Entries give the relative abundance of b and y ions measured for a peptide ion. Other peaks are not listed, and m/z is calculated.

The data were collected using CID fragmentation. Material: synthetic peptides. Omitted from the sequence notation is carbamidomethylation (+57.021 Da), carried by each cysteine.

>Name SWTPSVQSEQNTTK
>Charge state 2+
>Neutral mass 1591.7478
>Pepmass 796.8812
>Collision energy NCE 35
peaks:
274.119 : 6 = b2
349.208 : 1 = y3
375.166 : 9 = b3
463.251 : 3 = y4
591.310 : 5 = y5
609.802 : 100 = y11(2+)
658.320 : 6 = b6
660.326 : 60 = y12(2+)
720.352 : 4 = y6
786.378 : 2 = b7
807.384 : 14 = y7
873.410 : 8 = b8
935.443 : 24 = y8
1002.453 : 2 = b9
1034.511 : 5 = y9
1121.543 : 6 = y10
1130.511 : 2 = b10
1218.596 : 74 = y11
1319.644 : 13 = y12
1345.602 : 1 = b12
1446.650 : 2 = b13
$$$$

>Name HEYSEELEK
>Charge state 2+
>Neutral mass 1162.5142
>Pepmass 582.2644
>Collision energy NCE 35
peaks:
259.106 : 2 = b4(2+)
267.109 : 40 = b2
276.155 : 6 = y2
323.627 : 3 = b5(2+)
389.239 : 11 = y3
430.172 : 7 = b3
509.212 : 2 = b8(2+)
517.204 : 13 = b4
518.282 : 17 = y4
646.247 : 11 = b5
647.325 : 6 = y5
734.357 : 18 = y6
775.289 : 17 = b6
888.373 : 17 = b7
897.420 : 100 = y7
1017.416 : 20 = b8
1026.463 : 41 = y8
$$$$

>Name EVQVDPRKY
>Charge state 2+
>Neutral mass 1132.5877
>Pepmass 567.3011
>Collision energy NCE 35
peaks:
182.081 : 7 = y1
229.118 : 6 = b2
282.169 : 16 = y4(2+)
310.176 : 17 = y2
339.682 : 100 = y5(2+)
357.177 : 32 = b3
389.216 : 4 = y6(2+)
412.717 : 2 = b7(2+)
453.246 : 51 = y7(2+)
456.245 : 7 = b4
466.277 : 7 = y3
476.764 : 39 = b8(2+)
502.780 : 41 = y8(2+)
563.330 : 24 = y4
678.357 : 48 = y5
777.425 : 45 = y6
824.426 : 9 = b7
905.484 : 23 = y7
952.521 : 5 = b8
$$$$

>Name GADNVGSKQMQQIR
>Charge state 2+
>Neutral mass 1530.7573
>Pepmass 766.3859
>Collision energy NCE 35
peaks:
288.203 : 4 = y2
358.136 : 4 = b4
416.262 : 8 = y3
429.209 : 4 = b9(2+)
457.204 : 9 = b5
466.261 : 2 = y7(2+)
509.777 : 2 = y8(2+)
514.226 : 1 = b6
538.287 : 13 = y9(2+)
544.320 : 19 = y4
587.822 : 16 = y10(2+)
601.258 : 3 = b7
622.788 : 2 = b12(2+)
644.843 : 79 = y11(2+)
675.361 : 34 = y5
679.330 : 2 = b13(2+)
702.357 : 24 = y12(2+)
729.353 : 7 = b8
737.875 : 6 = y13(2+)
803.419 : 56 = y6
857.411 : 9 = b9
931.514 : 20 = y7
988.452 : 5 = b10
1018.546 : 21 = y8
1075.568 : 100 = y9
1116.510 : 4 = b11
1174.636 : 8 = y10
1244.569 : 3 = b12
1288.679 : 1 = y11
1357.653 : 9 = b13
$$$$

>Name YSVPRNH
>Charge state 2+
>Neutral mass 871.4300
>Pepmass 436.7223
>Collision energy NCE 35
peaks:
156.077 : 7 = y1
251.103 : 11 = b2
262.140 : 9 = y4(2+)
311.675 : 26 = y5(2+)
350.171 : 2 = b3
355.191 : 6 = y6(2+)
426.221 : 2 = y3
523.274 : 100 = y4
622.342 : 12 = y5
709.374 : 6 = y6
717.368 : 7 = b6
$$$$

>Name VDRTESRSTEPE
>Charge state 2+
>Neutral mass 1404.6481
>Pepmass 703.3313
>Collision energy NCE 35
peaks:
245.113 : 8 = y2
359.672 : 2 = y6(2+)
371.204 : 3 = b3
374.156 : 3 = y3
422.717 : 3 = b7(2+)
466.233 : 3 = b8(2+)
467.709 : 2 = y8(2+)
475.203 : 6 = y4
516.757 : 4 = b9(2+)
518.233 : 1 = y9(2+)
562.235 : 3 = y5
581.278 : 80 = b10(2+)
596.284 : 100 = y10(2+)
601.294 : 24 = b5
629.805 : 12 = b11(2+)
653.797 : 9 = y11(2+)
688.326 : 8 = b6
805.369 : 17 = y7
931.459 : 5 = b8
1035.459 : 4 = y9
1161.549 : 2 = b10
1258.602 : 2 = b11
$$$$

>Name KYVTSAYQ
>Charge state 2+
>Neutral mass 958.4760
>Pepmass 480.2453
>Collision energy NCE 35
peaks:
147.076 : 23 = y1
292.166 : 7 = b2
310.140 : 38 = y2
381.177 : 10 = y3
391.234 : 37 = b3
407.211 : 6 = b7(2+)
468.209 : 24 = y4
492.282 : 20 = b4
569.257 : 39 = y5
579.314 : 13 = b5
650.351 : 44 = b6
668.325 : 7 = y6
813.414 : 100 = b7
831.388 : 1 = y7
$$$$

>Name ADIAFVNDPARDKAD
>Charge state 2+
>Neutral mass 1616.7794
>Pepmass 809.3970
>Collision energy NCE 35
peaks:
300.155 : 5 = b3
333.177 : 2 = y3
371.193 : 5 = b4
386.701 : 2 = y7(2+)
448.204 : 2 = y4
501.236 : 1 = y9(2+)
518.261 : 12 = b5
604.305 : 3 = y5
617.329 : 12 = b6
624.304 : 9 = y11(2+)
659.823 : 14 = y12(2+)
707.360 : 10 = b13(2+)
716.365 : 40 = y13(2+)
731.372 : 3 = b7
742.878 : 44 = b14(2+)
772.395 : 100 = y7
846.399 : 21 = b8
887.422 : 9 = y8
1001.465 : 27 = y9
1100.533 : 19 = y10
1170.590 : 6 = b11
1247.601 : 10 = y11
1285.617 : 7 = b12
1318.639 : 2 = y12
$$$$

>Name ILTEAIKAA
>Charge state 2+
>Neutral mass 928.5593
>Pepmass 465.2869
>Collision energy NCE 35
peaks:
161.092 : 9 = y2
227.175 : 35 = b2
289.187 : 18 = y3
328.223 : 9 = b3
352.203 : 12 = y7(2+)
385.245 : 3 = b7(2+)
402.271 : 12 = y4
420.763 : 24 = b8(2+)
457.266 : 91 = b4
473.308 : 9 = y5
528.303 : 9 = b5
602.351 : 15 = y6
641.387 : 21 = b6
703.398 : 100 = y7
769.482 : 18 = b7
840.519 : 6 = b8
$$$$

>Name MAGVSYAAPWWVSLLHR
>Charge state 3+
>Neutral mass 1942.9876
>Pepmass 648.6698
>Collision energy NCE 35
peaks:
203.085 : 2 = b2
260.106 : 4 = b3
359.175 : 5 = b4
425.262 : 2 = y3
446.207 : 4 = b5
597.333 : 10 = y9(2+)
609.270 : 4 = b6
625.378 : 3 = y5
632.851 : 14 = y10(2+)
668.370 : 28 = y11(2+)
680.307 : 1 = b7
724.446 : 2 = y6
749.901 : 55 = y12(2+)
751.344 : 4 = b8
793.417 : 100 = y13(2+)
842.952 : 6 = y14(2+)
871.462 : 41 = y15(2+)
906.981 : 12 = y16(2+)
1193.658 : 2 = y9
$$$$

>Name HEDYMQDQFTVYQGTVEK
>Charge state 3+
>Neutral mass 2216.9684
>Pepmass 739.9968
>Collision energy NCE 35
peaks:
276.155 : 5 = y2
375.224 : 11 = y3
402.653 : 2 = b6(2+)
412.711 : 8 = y7(2+)
460.166 : 5 = b7(2+)
462.245 : 7 = y8(2+)
476.271 : 20 = y4
512.769 : 10 = y9(2+)
524.195 : 3 = b8(2+)
533.293 : 61 = y5
545.199 : 7 = b4
586.303 : 15 = y10(2+)
597.730 : 44 = b9(2+)
648.253 : 39 = b10(2+)
650.333 : 7 = y11(2+)
661.352 : 21 = y6
676.240 : 13 = b5
771.875 : 7 = y13(2+)
779.319 : 31 = b12(2+)
804.298 : 11 = b6
824.415 : 100 = y7
871.859 : 23 = b14(2+)
919.325 : 7 = b7
923.483 : 38 = y8
1024.531 : 26 = y9
1047.384 : 10 = b8
1171.599 : 7 = y10
1194.452 : 5 = b9
1295.500 : 5 = b10
1394.568 : 5 = b11
$$$$

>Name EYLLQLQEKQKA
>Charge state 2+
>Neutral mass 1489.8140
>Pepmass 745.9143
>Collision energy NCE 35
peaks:
293.113 : 19 = b2
346.208 : 10 = y3
406.197 : 33 = b3
422.748 : 5 = y7(2+)
474.303 : 52 = y4
486.777 : 19 = y8(2+)
519.281 : 19 = b4
543.319 : 38 = y9(2+)
573.314 : 14 = b9(2+)
599.861 : 57 = y10(2+)
603.346 : 33 = y5
637.343 : 29 = b10(2+)
647.340 : 24 = b5
681.393 : 57 = y11(2+)
701.390 : 100 = b11(2+)
731.405 : 24 = y6
760.424 : 14 = b6
844.489 : 67 = y7
888.483 : 14 = b7
972.547 : 57 = y8
1017.525 : 33 = b8
1085.631 : 48 = y9
1145.620 : 24 = b9
1198.715 : 14 = y10
1273.679 : 57 = b10
$$$$

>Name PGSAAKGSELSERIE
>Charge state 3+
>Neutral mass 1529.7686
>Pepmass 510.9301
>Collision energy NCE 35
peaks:
155.081 : 3 = b2
209.126 : 1 = y3(2+)
242.114 : 3 = b3
273.648 : 1 = y4(2+)
285.156 : 2 = b7(2+)
313.151 : 1 = b4
328.672 : 1 = b8(2+)
373.706 : 2 = y6(2+)
384.188 : 7 = b5
393.193 : 4 = b9(2+)
417.246 : 3 = y3
438.227 : 4 = y7(2+)
449.735 : 10 = b10(2+)
493.251 : 34 = b11(2+)
546.288 : 4 = y4
569.304 : 2 = b7
574.301 : 4 = y10(2+)
609.820 : 5 = y11(2+)
633.320 : 17 = y5
635.823 : 5 = b13(2+)
645.338 : 16 = y12(2+)
656.336 : 6 = b8
688.854 : 42 = y13(2+)
692.365 : 2 = b14(2+)
717.365 : 100 = y14(2+)
746.404 : 6 = y6
785.379 : 3 = b9
875.447 : 1 = y7
962.479 : 2 = y8
1019.500 : 4 = y9
$$$$